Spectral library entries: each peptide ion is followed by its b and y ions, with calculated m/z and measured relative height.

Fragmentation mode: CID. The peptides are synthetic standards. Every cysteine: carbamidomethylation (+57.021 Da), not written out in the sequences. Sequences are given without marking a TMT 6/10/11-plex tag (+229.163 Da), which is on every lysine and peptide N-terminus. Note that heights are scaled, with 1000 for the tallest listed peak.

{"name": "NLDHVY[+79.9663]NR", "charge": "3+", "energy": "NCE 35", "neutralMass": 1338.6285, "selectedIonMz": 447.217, "data": {"175.119": [60, "y1"], "289.162": [60, "y2"], "316.134": [150, "y4²⁺"], "344.213": [60, "b1"], "355.195": [1000, "b4²⁺"], "384.663": [720, "y5²⁺"], "404.729": [190, "b5²⁺"], "457.297": [80, "b2"], "498.719": [20, "y7²⁺"], "526.244": [140, "b6²⁺"], "532.192": [950, "y3"], "572.324": [900, "b3"], "583.266": [160, "b7²⁺"], "631.260": [680, "y4"], "709.383": [210, "b4"], "768.319": [30, "y5"]}}

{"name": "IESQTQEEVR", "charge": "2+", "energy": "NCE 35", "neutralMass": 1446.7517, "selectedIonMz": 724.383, "data": {"274.187": [320, "y2"], "343.254": [470, "b1"], "403.230": [320, "y3"], "445.222": [20, "y7²⁺"], "472.297": [830, "b2"], "488.738": [10, "y8²⁺"], "532.273": [80, "y4"], "559.329": [200, "b3"], "660.331": [100, "y5"], "687.387": [430, "b4"], "761.379": [270, "y6"], "788.435": [350, "b5"], "889.437": [110, "y7"], "916.494": [360, "b6"], "976.469": [1000, "y8"], "1045.536": [530, "b7"], "1105.512": [990, "y9"], "1174.579": [860, "b8"], "1273.647": [550, "b9"]}}

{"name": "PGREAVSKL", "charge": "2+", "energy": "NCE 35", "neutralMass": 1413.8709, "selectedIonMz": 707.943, "data": {"384.244": [38, "b2"], "489.360": [94, "y2"], "516.324": [38, "y7²⁺"], "540.346": [151, "b3"], "544.835": [19, "y8²⁺"], "576.392": [264, "y3"], "642.395": [1000, "b8²⁺"], "669.388": [170, "b4"], "675.460": [189, "y4"], "740.425": [57, "b5"], "746.497": [264, "y5"], "839.494": [113, "b6"], "875.540": [226, "y6"], "926.526": [57, "b7"], "1031.641": [19, "y7"]}}

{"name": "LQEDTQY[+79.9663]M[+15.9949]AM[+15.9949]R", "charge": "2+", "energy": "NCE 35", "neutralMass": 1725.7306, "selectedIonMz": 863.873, "data": {"343.254": [80, "b1"], "393.191": [10, "y3"], "471.313": [90, "b2"], "600.355": [140, "b3"], "715.382": [710, "b4"], "783.257": [1000, "y5"], "816.430": [70, "b5"], "944.489": [70, "b6"], "1012.363": [320, "y7"], "1127.390": [90, "y8"], "1187.518": [60, "b7"], "1256.432": [30, "y9"], "1334.554": [30, "b8"], "1405.591": [30, "b9"], "1552.626": [30, "b10"]}}

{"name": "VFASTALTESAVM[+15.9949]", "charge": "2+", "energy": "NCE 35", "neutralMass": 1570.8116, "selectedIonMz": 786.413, "data": {"265.122": [462, "y2"], "329.239": [77, "b1"], "336.159": [154, "y3"], "423.191": [231, "y4"], "547.344": [154, "b3"], "552.233": [154, "y5"], "634.376": [77, "b4"], "653.281": [616, "y6"], "735.424": [385, "b5"], "766.365": [231, "y7"], "806.461": [308, "b6"], "837.402": [77, "y8"], "919.545": [1000, "b7"], "1020.593": [462, "b8"], "1025.482": [154, "y10"], "1149.635": [616, "b9"], "1236.667": [308, "b10"], "1243.588": [154, "y12"], "1307.704": [769, "b11"], "1406.773": [462, "b12"]}}

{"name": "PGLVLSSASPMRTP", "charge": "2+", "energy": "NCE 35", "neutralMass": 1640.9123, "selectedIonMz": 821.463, "data": {"327.223": [20, "b1"], "373.219": [20, "y3"], "384.244": [90, "b2"], "467.227": [10, "y9²⁺"], "497.328": [260, "b3"], "504.260": [10, "y4"], "523.769": [100, "y10²⁺"], "573.303": [20, "y11²⁺"], "596.397": [350, "b4"], "601.313": [170, "y5"], "629.845": [20, "y12²⁺"], "658.356": [150, "y13²⁺"], "688.345": [160, "y6"], "709.481": [260, "b5"], "713.408": [590, "b12²⁺"], "759.382": [180, "y7"], "763.932": [1000, "b13²⁺"], "796.513": [180, "b6"], "846.414": [110, "y8"], "883.545": [100, "b7"], "933.446": [240, "y9"], "954.582": [110, "b8"], "1041.614": [340, "b9"], "1046.530": [330, "y10"], "1145.598": [270, "y11"], "1258.682": [50, "y12"], "1269.707": [60, "b11"], "1315.704": [50, "y13"], "1425.809": [10, "b12"], "1526.856": [10, "b13"]}}

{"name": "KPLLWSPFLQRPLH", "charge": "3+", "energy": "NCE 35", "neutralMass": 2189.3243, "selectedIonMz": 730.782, "data": {"269.161": [10, "y2"], "294.218": [110, "b1²⁺"], "325.690": [10, "y5²⁺"], "342.744": [50, "b2²⁺"], "366.214": [70, "y3"], "382.232": [20, "y6²⁺"], "399.286": [310, "b3²⁺"], "455.828": [470, "b4²⁺"], "504.293": [190, "y8²⁺"], "522.315": [80, "y4"], "547.809": [110, "y9²⁺"], "548.868": [760, "b5²⁺"], "587.428": [280, "b1"], "592.384": [1000, "b6²⁺"], "640.910": [130, "b7²⁺"], "650.373": [150, "y5"], "697.391": [70, "y11²⁺"], "714.444": [280, "b8²⁺"], "753.933": [20, "y12²⁺"], "763.457": [160, "y6"], "770.986": [110, "b9²⁺"], "797.565": [60, "b3"], "802.459": [90, "y13²⁺"], "835.016": [70, "b10²⁺"], "910.526": [310, "y7"], "913.066": [230, "b11²⁺"], "961.593": [50, "b12²⁺"], "1007.578": [830, "y8"], "1018.135": [580, "b13²⁺"], "1094.611": [290, "y9"], "1096.728": [130, "b5"], "1183.760": [130, "b6"], "1280.690": [140, "y10"], "1393.774": [30, "y11"], "1603.911": [60, "y13"]}}

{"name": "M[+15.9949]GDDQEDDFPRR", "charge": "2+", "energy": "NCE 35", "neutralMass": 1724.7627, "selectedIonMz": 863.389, "data": {"377.206": [13, "b1"], "428.273": [39, "y3"], "549.254": [250, "b3"], "575.341": [1000, "y4"], "589.265": [13, "y9²⁺"], "646.779": [26, "y10²⁺"], "664.281": [316, "b4"], "690.368": [513, "y5"], "776.333": [92, "b11²⁺"], "792.340": [39, "b5"], "805.395": [79, "y6"], "921.382": [66, "b6"], "934.438": [13, "y7"], "1036.409": [382, "b7"], "1062.496": [290, "y8"], "1151.436": [869, "b8"], "1177.523": [329, "y9"], "1298.504": [39, "b9"], "1551.658": [145, "b11"]}}

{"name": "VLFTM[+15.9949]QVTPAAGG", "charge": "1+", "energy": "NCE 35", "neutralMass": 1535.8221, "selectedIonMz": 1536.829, "data": {"442.323": [30, "b2"], "589.391": [90, "b3"], "690.439": [150, "b4"], "837.474": [70, "b5"], "965.533": [280, "b6"], "1064.601": [590, "b7"], "1165.649": [1000, "b8"], "1333.739": [250, "b10"], "1404.776": [390, "b11"], "1461.797": [140, "b12"]}}

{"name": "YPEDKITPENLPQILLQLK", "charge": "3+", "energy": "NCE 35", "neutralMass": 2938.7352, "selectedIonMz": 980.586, "data": {"365.755": [23, "y4²⁺"], "376.276": [432, "y1"], "393.234": [91, "b1"], "489.360": [205, "y2"], "490.286": [91, "b2"], "546.310": [91, "b5²⁺"], "602.853": [114, "b6²⁺"], "617.418": [227, "y3"], "619.329": [68, "b3"], "653.376": [318, "b7²⁺"], "701.903": [227, "b8²⁺"], "730.502": [227, "y4"], "734.356": [273, "b4"], "766.424": [159, "b9²⁺"], "769.479": [159, "y11²⁺"], "818.006": [68, "y12²⁺"], "823.445": [318, "b10²⁺"], "843.586": [250, "y5"], "868.530": [159, "y13²⁺"], "879.988": [1000, "b11²⁺"], "928.514": [205, "b12²⁺"], "956.671": [250, "y6"], "992.543": [182, "b13²⁺"], "1049.085": [341, "b14²⁺"], "1084.729": [45, "y7"], "1103.701": [250, "y15²⁺"], "1105.627": [364, "b15²⁺"], "1161.214": [68, "y16²⁺"], "1162.169": [182, "b16²⁺"], "1181.782": [591, "y8"], "1204.698": [91, "b6"], "1225.735": [91, "y17²⁺"], "1274.262": [432, "y18²⁺"], "1282.741": [136, "b18²⁺"], "1294.866": [45, "y9"], "1305.745": [136, "b7"], "1408.909": [23, "y10"], "1531.841": [23, "b9"], "1635.004": [91, "y12"], "1758.968": [68, "b11"]}}

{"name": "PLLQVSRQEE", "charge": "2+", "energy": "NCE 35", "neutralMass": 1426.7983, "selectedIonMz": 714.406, "data": {"277.103": [10, "y2"], "327.223": [30, "b1"], "374.185": [40, "y6²⁺"], "405.162": [20, "y3"], "438.215": [10, "y7²⁺"], "440.307": [350, "b2"], "494.757": [30, "y8²⁺"], "512.329": [480, "b7²⁺"], "551.299": [30, "y9²⁺"], "553.391": [340, "b3"], "561.263": [70, "y4"], "576.359": [380, "b8²⁺"], "640.880": [1000, "b9²⁺"], "648.295": [260, "y5"], "681.450": [690, "b4"], "747.363": [190, "y6"], "780.518": [400, "b5"], "867.550": [190, "b6"], "875.422": [290, "y7"], "988.506": [330, "y8"], "1023.651": [80, "b7"], "1101.590": [100, "y9"], "1151.710": [30, "b8"]}}

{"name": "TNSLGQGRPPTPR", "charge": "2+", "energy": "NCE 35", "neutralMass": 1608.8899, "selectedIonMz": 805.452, "data": {"272.172": [49, "y2"], "331.218": [49, "b1"], "445.261": [73, "b2"], "470.272": [24, "y4"], "522.293": [49, "b8²⁺"], "532.293": [146, "b3"], "567.325": [1000, "y5"], "583.325": [24, "y11²⁺"], "640.347": [49, "y12²⁺"], "645.377": [146, "b4"], "669.870": [98, "b11²⁺"], "702.398": [98, "b5"], "718.396": [366, "b12²⁺"], "723.426": [49, "y6"], "780.448": [73, "y7"], "830.457": [171, "b6"], "887.478": [98, "b7"], "965.528": [73, "y9"], "1043.579": [878, "b8"], "1078.612": [24, "y10"], "1279.687": [24, "y12"], "1338.733": [73, "b11"], "1435.786": [73, "b12"]}}

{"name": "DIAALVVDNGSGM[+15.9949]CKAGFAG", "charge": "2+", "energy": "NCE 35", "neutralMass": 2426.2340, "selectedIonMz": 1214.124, "data": {"345.197": [68, "b1"], "458.281": [136, "b2"], "529.318": [341, "b3"], "600.355": [545, "b4"], "713.440": [795, "b5"], "779.461": [68, "y6"], "812.508": [818, "b6"], "911.576": [455, "b7"], "939.492": [114, "y7"], "1003.526": [227, "b15²⁺"], "1026.603": [1000, "b8"], "1039.045": [386, "b16²⁺"], "1042.029": [45, "y19²⁺"], "1067.555": [205, "b17²⁺"], "1086.527": [23, "y8"], "1140.646": [500, "b9"], "1143.549": [114, "y9"], "1176.608": [295, "b19²⁺"], "1197.668": [159, "b10"], "1230.581": [45, "y10"], "1284.700": [91, "b11"], "1287.602": [159, "y11"], "1341.721": [23, "b12"], "1401.645": [545, "y12"], "1488.757": [45, "b13"], "1516.672": [341, "y13"], "1615.741": [341, "y14"], "1714.809": [182, "y15"], "1827.893": [91, "y16"], "1898.930": [68, "y17"], "1969.967": [23, "y18"]}}

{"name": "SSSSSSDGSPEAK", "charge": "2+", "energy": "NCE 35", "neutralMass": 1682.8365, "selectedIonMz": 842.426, "data": {"317.202": [110, "b1"], "376.276": [150, "y1"], "447.313": [190, "y2"], "491.266": [30, "b3"], "510.264": [20, "y8²⁺"], "576.355": [30, "y3"], "578.298": [90, "b4"], "597.296": [10, "y10²⁺"], "665.330": [110, "b5"], "673.408": [490, "y4"], "752.362": [90, "b6"], "760.440": [80, "y5"], "817.462": [810, "y6"], "867.389": [1000, "b7"], "924.411": [70, "b8"], "932.489": [30, "y7"], "1011.443": [170, "b9"], "1019.521": [70, "y8"], "1106.553": [50, "y9"], "1193.585": [50, "y10"], "1237.538": [140, "b11"], "1280.617": [40, "y11"], "1308.575": [90, "b12"], "1367.649": [40, "y12"]}}